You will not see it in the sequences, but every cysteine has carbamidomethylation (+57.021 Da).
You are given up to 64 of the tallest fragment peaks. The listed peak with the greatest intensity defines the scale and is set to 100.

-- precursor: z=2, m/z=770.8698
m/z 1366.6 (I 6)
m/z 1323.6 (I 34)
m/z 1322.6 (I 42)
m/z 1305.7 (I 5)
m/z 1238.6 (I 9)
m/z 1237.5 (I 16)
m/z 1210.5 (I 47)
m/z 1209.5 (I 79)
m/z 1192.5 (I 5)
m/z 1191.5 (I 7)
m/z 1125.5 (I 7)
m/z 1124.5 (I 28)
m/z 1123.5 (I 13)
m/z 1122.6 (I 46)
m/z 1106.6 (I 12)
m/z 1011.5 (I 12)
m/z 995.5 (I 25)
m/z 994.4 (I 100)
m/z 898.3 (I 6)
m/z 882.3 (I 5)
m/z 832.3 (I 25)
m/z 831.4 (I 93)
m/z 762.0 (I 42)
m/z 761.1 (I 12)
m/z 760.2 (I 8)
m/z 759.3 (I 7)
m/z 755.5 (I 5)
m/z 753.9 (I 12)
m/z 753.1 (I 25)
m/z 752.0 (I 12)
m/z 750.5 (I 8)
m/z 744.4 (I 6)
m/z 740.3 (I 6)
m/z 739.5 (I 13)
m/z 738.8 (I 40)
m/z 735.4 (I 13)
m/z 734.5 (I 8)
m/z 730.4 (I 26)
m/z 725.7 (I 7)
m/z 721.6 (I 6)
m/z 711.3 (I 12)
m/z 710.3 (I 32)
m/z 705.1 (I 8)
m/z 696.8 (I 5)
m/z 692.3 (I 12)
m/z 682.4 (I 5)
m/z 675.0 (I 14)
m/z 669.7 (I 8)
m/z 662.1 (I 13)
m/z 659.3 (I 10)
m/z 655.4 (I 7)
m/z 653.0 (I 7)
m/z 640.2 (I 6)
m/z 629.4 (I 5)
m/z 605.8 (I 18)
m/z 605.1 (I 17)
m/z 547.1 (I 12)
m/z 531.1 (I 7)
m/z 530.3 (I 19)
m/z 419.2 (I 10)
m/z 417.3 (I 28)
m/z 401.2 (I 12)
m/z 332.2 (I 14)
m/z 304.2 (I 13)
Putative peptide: AM(ox)ISQYGDEIIER
Conf.: very strong
Modifications: oxidation on M2; Calculated mass: 1539.7239 Da; Bonds covered: 11 of 12; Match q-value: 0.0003; Source protein: Aspartic proteinase (KP509_38G036700, A0A8T2Q3Y9); Location: 325-337
Fragment matches:
- 417.3: y3
- 530.3: y4
- 659.3: y5
- 831.4: y7
- 994.4: y8
- 1122.6: y9
- 1209.5: y10
- 1322.6: y11
- 662.1: y11++
- 735.4: y12++
- 332.2: b3
- 419.2: b4
- 547.1: b5
- 710.3: b6
- 882.3: b8
- 1124.5: b10
- 1237.5: b11
- 1366.6: b12
- 1191.5: y10-H2O
- 1305.7: y11-NH3
- 401.2: b4-H2O
- 692.3: b6-H2O
- 304.2: y2 or a3
- 762.0: parent-H2O++
- 711.3: b6 13C
- 832.3: y7 13C
- 995.5: y8 13C
- 1123.5: y9 13C
- 1125.5: b10 13C
- 1210.5: y10 13C
- 1238.6: b11 13C
- 1323.6: y11 13C

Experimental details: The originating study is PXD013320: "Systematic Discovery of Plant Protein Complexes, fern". The origin of the sample is Ceratopteris richardii. Sample details: run type: fraction series; material: frond extract; extract: native extract, size exclusion chromatography. Proteins were cut into peptides with trypsin. Which instrument? Orbitrap Fusion. MS2 resolution: low (0.5 m/z tolerance).